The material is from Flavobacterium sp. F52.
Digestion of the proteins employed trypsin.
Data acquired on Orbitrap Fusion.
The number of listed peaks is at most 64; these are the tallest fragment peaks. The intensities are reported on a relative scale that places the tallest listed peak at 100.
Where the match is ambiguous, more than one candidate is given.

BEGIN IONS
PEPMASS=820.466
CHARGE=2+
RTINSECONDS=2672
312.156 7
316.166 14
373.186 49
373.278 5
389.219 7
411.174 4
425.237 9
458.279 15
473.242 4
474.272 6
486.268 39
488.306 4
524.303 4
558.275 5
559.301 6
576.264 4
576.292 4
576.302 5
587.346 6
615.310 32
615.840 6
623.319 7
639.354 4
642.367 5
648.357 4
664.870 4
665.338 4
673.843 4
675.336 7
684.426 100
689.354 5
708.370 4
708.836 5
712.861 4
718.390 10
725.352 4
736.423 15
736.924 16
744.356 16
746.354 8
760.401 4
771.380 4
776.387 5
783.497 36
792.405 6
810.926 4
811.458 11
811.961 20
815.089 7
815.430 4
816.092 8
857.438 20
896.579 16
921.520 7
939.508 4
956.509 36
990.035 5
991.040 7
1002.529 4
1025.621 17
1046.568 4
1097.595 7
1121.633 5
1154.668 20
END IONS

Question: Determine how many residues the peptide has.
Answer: The peptide has 15 residues.

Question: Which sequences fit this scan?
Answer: PAFGIEELVPVDIIK
Estimated confidence: almost certain, 99%
Competing matches: none

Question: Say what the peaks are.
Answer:
- y3, 373.28
- y4, 488.31
- y6, 684.43
- y7, 783.50
- y8, 896.58
- y9, 1025.62
- y10, 1154.67
- y13^2+, 736.42
- b3, 316.17
- b4, 373.19
- b5, 486.27
- b6, 615.31
- b7, 744.36
- b8, 857.44
- b9, 956.51
- parent-18^2+, 811.46
- parent-17^2+, 811.96
- int PVD, 312.16
- int AFGI, 389.22
- int PVDI, 425.24
- y13^2+ M+1, 736.92